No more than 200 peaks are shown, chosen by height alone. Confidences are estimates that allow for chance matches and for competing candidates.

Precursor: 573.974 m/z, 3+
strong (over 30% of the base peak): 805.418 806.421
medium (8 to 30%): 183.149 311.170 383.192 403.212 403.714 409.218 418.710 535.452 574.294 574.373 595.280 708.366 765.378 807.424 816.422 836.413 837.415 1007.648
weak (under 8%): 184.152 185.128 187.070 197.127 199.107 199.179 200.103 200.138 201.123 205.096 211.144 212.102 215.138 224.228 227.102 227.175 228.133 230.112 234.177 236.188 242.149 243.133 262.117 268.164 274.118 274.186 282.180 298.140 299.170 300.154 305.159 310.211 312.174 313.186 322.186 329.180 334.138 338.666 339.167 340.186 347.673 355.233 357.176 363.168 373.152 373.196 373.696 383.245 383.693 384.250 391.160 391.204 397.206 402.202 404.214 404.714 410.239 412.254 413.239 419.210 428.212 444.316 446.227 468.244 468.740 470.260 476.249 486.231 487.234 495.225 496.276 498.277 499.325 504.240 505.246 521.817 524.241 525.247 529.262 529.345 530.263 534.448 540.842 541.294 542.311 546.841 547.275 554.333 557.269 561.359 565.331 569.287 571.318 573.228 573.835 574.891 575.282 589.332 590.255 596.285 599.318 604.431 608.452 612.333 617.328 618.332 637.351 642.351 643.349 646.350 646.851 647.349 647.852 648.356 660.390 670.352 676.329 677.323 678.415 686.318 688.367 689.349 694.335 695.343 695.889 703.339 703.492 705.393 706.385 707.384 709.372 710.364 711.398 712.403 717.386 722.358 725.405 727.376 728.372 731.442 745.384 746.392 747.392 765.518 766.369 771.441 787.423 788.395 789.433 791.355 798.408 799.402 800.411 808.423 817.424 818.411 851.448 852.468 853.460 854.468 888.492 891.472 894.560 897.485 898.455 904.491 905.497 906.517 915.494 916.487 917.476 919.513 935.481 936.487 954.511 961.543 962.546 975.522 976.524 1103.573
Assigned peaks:
m/z 805.418: y7
m/z 806.421: y7 M+1
m/z 595.280: y5
m/z 403.212: y7²⁺
m/z 409.218: y3
m/z 183.149: internal PL-CO
m/z 708.366: y6
m/z 816.422: b8
m/z 403.714: y7²⁺ M+1
m/z 807.424: y7 M+2
m/z 596.285: y5 M+1
m/z 211.144: internal PL
m/z 300.154: internal GEL
m/z 745.384: b7
m/z 524.241: y4
m/z 205.096: b2
m/z 617.328: b6
m/z 975.522: y9
m/z 817.424: b8 M+1
m/z 788.395: y7-NH3
m/z 798.408: b8-H2O
m/z 709.372: y6 M+1
m/z 242.149: internal LQ
m/z 504.240: b5
m/z 746.392: b7 M+1
m/z 397.206: internal PLAD
m/z 904.491: y8
m/z 915.494: b9
m/z 618.332: b6 M+1
m/z 355.233: internal LLQ
m/z 599.318: b6-H2O
m/z 976.524: y9 M+1
m/z 187.070: internal GE
m/z 313.186: internal LQA
m/z 905.497: y8 M+1
m/z 486.231: b5-H2O
m/z 299.170: internal QAV
m/z 391.160: b4
m/z 404.214: y7²⁺ M+2
m/z 413.239: internal GELL
m/z 282.180: internal PLA
m/z 897.485: b9-H2O
m/z 589.332: a6
m/z 1103.573: y10
m/z 808.423: y7 M+3
m/z 199.179: internal LL-CO
m/z 215.138: internal EL-CO
m/z 200.103: internal QA
m/z 262.117: b3
m/z 322.186: y2
m/z 243.133: internal EL
m/z 525.247: y4 M+1
m/z 717.386: a7
m/z 505.246: b5 M+1
m/z 476.249: a5
m/z 268.164: internal AVP
m/z 412.254: internal LQAV
m/z 310.211: internal VPL
m/z 227.175: internal LL
m/z 197.127: internal VP
m/z 363.168: a4
m/z 747.392: b7 M+2
m/z 404.714: y7²⁺ M+3
m/z 727.376: b7-H2O
m/z 185.128: internal LA
m/z 305.159: y2-NH3
m/z 391.204: y3-H2O
m/z 373.152: b4-H2O
m/z 898.455: b9-NH3
m/z 334.138: internal FGE
m/z 487.234: b5-H2O M+1
m/z 184.152: internal PL-CO M+1
Putative peptide: GFGELLQAVPLADSFR, probability 99%
Modified residues: none
Theoretical neutral mass: 1718.8992 Da
Neutral mass: 1718.900 Da
Order taken from the database: G1-F2, F15-R16

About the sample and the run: The biological source of the sample is Homo sapiens. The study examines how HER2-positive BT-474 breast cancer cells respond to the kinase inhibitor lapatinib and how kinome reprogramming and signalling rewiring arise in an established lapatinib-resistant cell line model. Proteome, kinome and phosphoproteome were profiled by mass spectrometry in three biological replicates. Recorded for this sample: strain: BT-474; material: cultured breast cancer cells; extract: full proteome, hydrophilic strong anion exchange fractionation; fraction: 10. Peptides were fragmented with HCD.